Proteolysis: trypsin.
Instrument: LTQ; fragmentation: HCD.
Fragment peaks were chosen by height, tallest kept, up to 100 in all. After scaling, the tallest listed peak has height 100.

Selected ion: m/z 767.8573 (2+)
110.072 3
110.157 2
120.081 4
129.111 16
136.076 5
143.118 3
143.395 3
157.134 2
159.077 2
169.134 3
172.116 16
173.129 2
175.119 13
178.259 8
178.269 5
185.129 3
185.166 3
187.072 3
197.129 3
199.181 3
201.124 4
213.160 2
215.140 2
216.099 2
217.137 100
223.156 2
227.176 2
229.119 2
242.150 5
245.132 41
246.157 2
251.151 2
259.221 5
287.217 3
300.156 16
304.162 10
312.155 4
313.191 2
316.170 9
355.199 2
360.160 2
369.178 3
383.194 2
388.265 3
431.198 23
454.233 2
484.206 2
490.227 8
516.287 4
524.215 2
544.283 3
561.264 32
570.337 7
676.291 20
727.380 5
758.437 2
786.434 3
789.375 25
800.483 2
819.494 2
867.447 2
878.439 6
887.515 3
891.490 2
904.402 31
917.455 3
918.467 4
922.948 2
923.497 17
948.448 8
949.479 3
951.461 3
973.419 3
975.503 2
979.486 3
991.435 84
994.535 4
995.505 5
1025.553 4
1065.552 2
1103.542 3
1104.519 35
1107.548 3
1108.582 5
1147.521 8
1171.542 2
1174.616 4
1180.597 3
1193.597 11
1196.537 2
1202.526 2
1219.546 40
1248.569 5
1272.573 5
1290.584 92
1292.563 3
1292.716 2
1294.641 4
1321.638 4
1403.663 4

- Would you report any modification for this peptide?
  None to report.

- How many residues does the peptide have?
  Number of residues: 14.

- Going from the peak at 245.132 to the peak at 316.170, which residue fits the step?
  The gap comes to 71.038. The residue that fits is alanine (A), residue mass 71.037.

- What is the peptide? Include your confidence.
  MIADLSDLDAGEER
Estimated probability: 0.99
Alternative assignments: none found

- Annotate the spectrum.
  157.134 int. IA-CO | 159.077 int. AD-CO | 173.129 int. LS-CO | 175.119 y1 | 185.129 int. IA | 187.072 int. AD | 201.124 int. LS | 217.137 a2 | 229.119 int. DL | 245.132 b2 | 300.156 int. IAD | 304.162 y2 | 316.170 b3 | 431.198 b4 | 490.227 y4 | 516.287 a5 | 544.283 b5 | 561.264 y5 | 676.291 y6 | 789.375 y7 | 904.402 y8 | 973.419 y9-H2O | 991.435 y9 | 1104.519 y10 | 1202.526 y11-NH3 | 1219.546 y11 | 1272.573 y12-H2O | 1290.584 y12 | 1403.663 y13

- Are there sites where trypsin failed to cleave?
  It has none.